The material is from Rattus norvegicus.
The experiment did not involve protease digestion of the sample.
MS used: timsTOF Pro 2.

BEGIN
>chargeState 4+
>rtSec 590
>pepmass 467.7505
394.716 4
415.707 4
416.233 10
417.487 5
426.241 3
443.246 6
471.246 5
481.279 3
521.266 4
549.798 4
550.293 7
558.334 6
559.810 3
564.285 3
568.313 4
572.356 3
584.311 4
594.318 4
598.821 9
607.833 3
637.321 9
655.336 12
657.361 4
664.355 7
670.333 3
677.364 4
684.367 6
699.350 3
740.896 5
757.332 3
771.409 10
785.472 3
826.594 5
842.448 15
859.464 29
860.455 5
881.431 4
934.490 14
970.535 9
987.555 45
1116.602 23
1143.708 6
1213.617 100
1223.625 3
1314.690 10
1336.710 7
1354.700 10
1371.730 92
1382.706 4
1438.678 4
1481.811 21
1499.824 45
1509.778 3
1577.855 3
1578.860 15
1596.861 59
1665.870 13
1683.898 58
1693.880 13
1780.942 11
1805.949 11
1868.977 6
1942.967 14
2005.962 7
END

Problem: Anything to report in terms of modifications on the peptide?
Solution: No modifications to list.

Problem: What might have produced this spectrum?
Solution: SPSPKGTPEKASERAGLR
Certainty: secure

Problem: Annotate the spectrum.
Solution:
ion	m/z
y7^2	394.716
y10-18^2	549.798
y10-17^2	550.293
y5	572.356
b12^2	584.311
y17^3	594.318
y11-17^2	598.821
b7-18	637.321
b7	655.336
y13-18^2	677.364
y6-17	684.367
y7-17	771.409
y16^2	842.448
y8	859.464
y8 M+1	860.455
b9	881.431
precursor^2	934.490
y9-17	970.535
y9	987.555
y10	1116.602
y12	1314.690
y13-17	1354.700
y13	1371.730
y14-18	1481.811
y14	1499.824
y15-18	1578.860
y15	1596.861
y16-18	1665.870
y16	1683.898
b17	1693.880
y17	1780.942

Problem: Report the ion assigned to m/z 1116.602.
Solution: That peak, m/z 1116.602, is y10: the last 10 residues (EKASERAGLR), charge 1+.

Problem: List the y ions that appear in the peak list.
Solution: y5, y7, y8, y9, y10, y12, y13, y14, y15, y16 and y17.

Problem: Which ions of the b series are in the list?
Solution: b7, b9, b12 and b17.

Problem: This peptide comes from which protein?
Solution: Band 4.1-like protein 1 (Epb41l1, Q9WTP0), residues 544 to 561.